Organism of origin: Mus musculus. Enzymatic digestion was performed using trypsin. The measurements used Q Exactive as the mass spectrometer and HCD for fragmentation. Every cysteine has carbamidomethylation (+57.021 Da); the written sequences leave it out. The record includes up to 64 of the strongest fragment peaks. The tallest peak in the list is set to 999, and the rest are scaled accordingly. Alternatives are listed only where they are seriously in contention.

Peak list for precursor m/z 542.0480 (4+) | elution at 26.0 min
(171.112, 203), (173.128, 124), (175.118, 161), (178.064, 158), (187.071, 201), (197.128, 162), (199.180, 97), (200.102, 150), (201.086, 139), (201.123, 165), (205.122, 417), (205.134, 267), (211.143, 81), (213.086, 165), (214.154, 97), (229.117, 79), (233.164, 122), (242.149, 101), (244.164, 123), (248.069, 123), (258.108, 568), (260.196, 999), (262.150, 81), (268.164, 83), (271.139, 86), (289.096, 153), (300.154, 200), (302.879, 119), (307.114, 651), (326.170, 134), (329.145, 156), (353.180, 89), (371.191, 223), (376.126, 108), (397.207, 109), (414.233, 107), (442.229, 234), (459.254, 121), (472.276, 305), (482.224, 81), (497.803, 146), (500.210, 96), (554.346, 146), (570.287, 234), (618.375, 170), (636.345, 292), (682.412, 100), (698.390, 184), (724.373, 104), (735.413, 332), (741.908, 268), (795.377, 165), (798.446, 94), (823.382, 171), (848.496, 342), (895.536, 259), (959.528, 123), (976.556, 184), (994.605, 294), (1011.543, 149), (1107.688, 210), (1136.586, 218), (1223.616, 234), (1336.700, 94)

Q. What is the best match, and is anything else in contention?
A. LGEAAQLSCQIVGRPLPDIK
Match probability: 0.99

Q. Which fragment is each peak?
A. 260.20 [y(2)], 472.28 [y(4)], 682.41 [y(6)], 895.54 [y(8)], 994.61 [y(9)], 497.80 [y(9)++], 1107.69 [y(10)], 554.35 [y(10)++], 618.38 [y(11)++], 698.39 [y(12)++], 741.91 [y(13)++], 798.45 [y(14)++], 171.11 [b(2)], 300.15 [b(3)], 371.19 [b(4)], 442.23 [b(5)], 570.29 [b(6)], 353.18 [b(4)-H2O], 414.23 [a(5)], 258.11 [int GEA], 271.14 [int AAQ], 326.17 [int LPD], 329.15 [int GEAA], 376.13 [int SCQ]

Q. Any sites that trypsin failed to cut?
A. None present.